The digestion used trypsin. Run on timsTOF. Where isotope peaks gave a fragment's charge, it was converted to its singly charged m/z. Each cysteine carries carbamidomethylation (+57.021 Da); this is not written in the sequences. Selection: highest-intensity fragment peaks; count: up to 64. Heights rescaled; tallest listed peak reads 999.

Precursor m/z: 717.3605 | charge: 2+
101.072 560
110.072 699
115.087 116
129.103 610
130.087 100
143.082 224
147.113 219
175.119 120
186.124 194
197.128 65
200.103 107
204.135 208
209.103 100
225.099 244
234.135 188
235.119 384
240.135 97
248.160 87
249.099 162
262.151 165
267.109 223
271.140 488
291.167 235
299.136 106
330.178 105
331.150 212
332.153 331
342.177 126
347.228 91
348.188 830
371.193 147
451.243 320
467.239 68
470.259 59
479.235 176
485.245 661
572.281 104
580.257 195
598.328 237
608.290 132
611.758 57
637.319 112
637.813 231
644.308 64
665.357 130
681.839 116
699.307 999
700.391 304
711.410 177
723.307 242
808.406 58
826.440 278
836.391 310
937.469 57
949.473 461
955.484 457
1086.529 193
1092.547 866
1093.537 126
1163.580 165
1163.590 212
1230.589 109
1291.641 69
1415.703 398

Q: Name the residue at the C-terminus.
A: K, lysine.

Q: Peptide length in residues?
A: It contains 14 residues.

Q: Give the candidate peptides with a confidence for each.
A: AAQAHEDIIHGSGK
Assignment confidence: near certain

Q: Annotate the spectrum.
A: y10 at 1092.55 | y4 at 348.19 | imm H at 110.07 | y5 at 485.25 | y1-18 at 129.10 | imm Q at 101.07 | b3 at 271.14 | b9 at 949.47 | y9 at 955.48 | a5 at 451.24 | b8 at 836.39 | y8 at 826.44 | b7 at 723.31 | y6 at 598.33 | y3 at 291.17 | y12-17^2 at 637.81 | b2 at 143.08 | int. HE at 267.11 | y1 at 147.11 | y2 at 204.14 | y2-18 at 186.12 | b10 at 1086.53 | y7 at 711.41 | b5 at 479.24 | y11 at 1163.58 | int. HE-18 at 249.10 | b4 at 342.18 | y13^2 at 681.84 | a2 at 115.09 | y12-18^2 at 637.32 | b12 at 1230.59 | int. AQ at 200.10 | y4-18 at 330.18 | b11^2 at 572.28 | y1-17 at 130.09 | int. AH at 209.10 | y12 at 1291.64 | y5-18 at 467.24 | b13^2 at 644.31 | y9-18 at 937.47

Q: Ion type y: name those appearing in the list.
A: y1, y2, y3, y4, y5, y6, y7, y8, y9, y10, y11, y12 and y13.

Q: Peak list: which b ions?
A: b2, b3, b4, b5, b7, b8, b9, b10, b11, b12 and b13.